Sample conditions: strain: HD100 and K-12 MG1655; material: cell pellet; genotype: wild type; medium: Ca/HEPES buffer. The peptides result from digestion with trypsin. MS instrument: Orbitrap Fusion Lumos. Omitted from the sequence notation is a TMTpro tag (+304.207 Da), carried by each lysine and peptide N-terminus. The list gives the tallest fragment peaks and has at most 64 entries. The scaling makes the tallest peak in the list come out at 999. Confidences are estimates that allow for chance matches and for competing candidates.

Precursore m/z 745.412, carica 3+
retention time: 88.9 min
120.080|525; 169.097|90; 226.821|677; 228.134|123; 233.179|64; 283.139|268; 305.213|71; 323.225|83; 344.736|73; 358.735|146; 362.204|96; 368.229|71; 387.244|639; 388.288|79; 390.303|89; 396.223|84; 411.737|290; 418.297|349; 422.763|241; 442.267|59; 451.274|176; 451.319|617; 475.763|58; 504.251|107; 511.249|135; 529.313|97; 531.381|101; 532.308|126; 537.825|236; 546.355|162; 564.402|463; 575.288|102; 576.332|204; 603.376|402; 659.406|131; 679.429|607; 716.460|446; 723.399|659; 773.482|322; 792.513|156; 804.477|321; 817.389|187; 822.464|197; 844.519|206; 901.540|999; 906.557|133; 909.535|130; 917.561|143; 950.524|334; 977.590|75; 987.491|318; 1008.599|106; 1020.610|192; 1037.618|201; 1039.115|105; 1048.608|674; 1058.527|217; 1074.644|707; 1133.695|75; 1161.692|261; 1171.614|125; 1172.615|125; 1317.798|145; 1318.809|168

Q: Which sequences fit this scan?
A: EAAFVQIIAGINQASQNR
Estimated probability: 99%
Alternative assignments: -

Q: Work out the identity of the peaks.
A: 723.399 is b4, 120.080 is imm F, 950.524 is b6, 987.491 is y9, 1058.527 is y10, 576.332 is b3, 822.464 is b5, 817.389 is y7, 1171.614 is y11, 1172.615 is y11 isotope, 504.251 is y4, 575.288 is y5, 305.213 is tag ion
Probable second peptide in the scan: IQGIGAGFIPANLDLK (3+, m/z 745.78): 451.319 is y1, 546.355 is b2, 564.402 is y2, 603.376 is b3, 679.429 is y3, 716.460 is b4, 773.482 is b5, 792.513 is y4, 844.519 is b6, 901.540 is b7, 906.557 is y5, 977.590 is y6, 1048.608 is b8, 1074.644 is y7, 1161.692 is b9